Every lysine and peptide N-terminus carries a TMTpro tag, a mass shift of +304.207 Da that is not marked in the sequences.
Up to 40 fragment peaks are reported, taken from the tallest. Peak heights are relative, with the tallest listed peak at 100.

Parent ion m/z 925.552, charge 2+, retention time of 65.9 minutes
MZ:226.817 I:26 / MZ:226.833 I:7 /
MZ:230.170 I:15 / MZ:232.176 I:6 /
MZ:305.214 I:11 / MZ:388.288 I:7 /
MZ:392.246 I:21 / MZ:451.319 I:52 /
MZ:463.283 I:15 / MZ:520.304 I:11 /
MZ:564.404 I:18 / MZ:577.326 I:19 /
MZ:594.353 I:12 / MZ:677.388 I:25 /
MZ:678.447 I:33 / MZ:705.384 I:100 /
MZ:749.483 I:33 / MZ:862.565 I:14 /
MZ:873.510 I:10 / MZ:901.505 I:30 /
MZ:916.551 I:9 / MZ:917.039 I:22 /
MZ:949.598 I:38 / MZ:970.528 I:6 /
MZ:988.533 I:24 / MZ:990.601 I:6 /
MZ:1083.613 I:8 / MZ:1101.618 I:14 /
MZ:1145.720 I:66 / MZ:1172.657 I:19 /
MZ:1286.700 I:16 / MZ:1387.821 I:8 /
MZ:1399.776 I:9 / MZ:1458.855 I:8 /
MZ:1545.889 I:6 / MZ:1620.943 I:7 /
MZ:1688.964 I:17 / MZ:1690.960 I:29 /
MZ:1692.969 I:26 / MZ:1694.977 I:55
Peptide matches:
1. SAGGQPVSLANLK [99%]
PTMs: only the fixed ones
Molecular formula: C69[13C]14H142N18[15N]4O24
Calculated mass: 1849.0918 Da
Intensity explained: 74%
Precursor neutral mass: 1849.089 Da
Termini: one end was not made by the enzyme
Explained peaks: 305.214 = intact tag; 392.246 = b1; 451.319 = y1; 463.283 = b2; 520.304 = b3; 564.404 = y2; 577.326 = b4; 677.388 = a5; 678.447 = y3; 705.384 = b5; 749.483 = y4; 862.565 = y5; 873.510 = a7; 901.505 = b7; 916.551 = p-H2O++; 917.039 = p-NH3++; 949.598 = y6; 970.528 = b8-H2O; 988.533 = b8; 1083.613 = b9-H2O; 1101.618 = b9; 1145.720 = y8; 1172.657 = b10; 1286.700 = b11; 1387.821 = y11; 1399.776 = b12; 1458.855 = y12

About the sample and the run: Protease: trypsin. The instrument in this experiment was Orbitrap Fusion Lumos.